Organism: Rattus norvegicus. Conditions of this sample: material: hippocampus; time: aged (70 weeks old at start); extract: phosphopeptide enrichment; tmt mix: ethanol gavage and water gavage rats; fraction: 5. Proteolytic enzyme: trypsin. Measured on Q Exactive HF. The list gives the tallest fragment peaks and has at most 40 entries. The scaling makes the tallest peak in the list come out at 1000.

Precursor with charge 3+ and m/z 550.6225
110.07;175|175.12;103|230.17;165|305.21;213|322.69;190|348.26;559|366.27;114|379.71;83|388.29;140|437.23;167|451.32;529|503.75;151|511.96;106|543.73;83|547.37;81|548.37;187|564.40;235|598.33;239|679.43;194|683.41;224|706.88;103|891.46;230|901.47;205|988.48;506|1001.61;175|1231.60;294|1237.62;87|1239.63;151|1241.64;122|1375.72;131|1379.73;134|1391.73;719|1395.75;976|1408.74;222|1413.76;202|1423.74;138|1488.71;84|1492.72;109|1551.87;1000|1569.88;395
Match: [TMTpro]-RNS[Phospho]NDDLK[TMTpro] - 0.99
Mods: a TMTpro tag on the N-terminus, phosphorylation on S3 and a TMTpro tag on K8; Chemical formula: C53[13C]14H115N16[15N]4O25P; Theoretical neutral mass: 1648.8431 Da; Precursor error: +1.6 ppm; Explained intensity: 25%; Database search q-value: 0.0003; Source protein: Probable ATP-dependent RNA helicase DDX59 (Ddx59, Q66HG7); Position in protein: 11-18; Taxon: Rattus norvegicus; Order not fixed by the main ion series: R1-D5
Peak identities:
110.07;175 = n/a|175.12;103 = n/a|230.17;165 = n/a|305.21;213 = tag ion|322.69;190 = b3-H3PO4 2+|348.26;559 = n/a|366.27;114 = n/a|379.71;83 = b4-H3PO4 2+|388.29;140 = n/a|437.23;167 = b5-H3PO4 2+|451.32;529 = y1|503.75;151 = n/a|511.96;106 = n/a|543.73;83 = b6 2+|547.37;81 = a2|548.37;187 = n/a|564.40;235 = y2|598.33;239 = n/a|679.43;194 = y3|683.41;224 = n/a|706.88;103 = n/a|891.46;230 = y5-NH3|901.47;205 = n/a|988.48;506 = b6-H3PO4|1001.61;175 = n/a|1231.60;294 = n/a|1237.62;87 = n/a|1239.63;151 = n/a|1241.64;122 = n/a|1375.72;131 = n/a|1379.73;134 = n/a|1391.73;719 = n/a|1395.75;976 = n/a|1408.74;222 = n/a|1413.76;202 = n/a|1423.74;138 = n/a|1488.71;84 = n/a|1492.72;109 = n/a|1551.87;1000 = n/a|1569.88;395 = n/a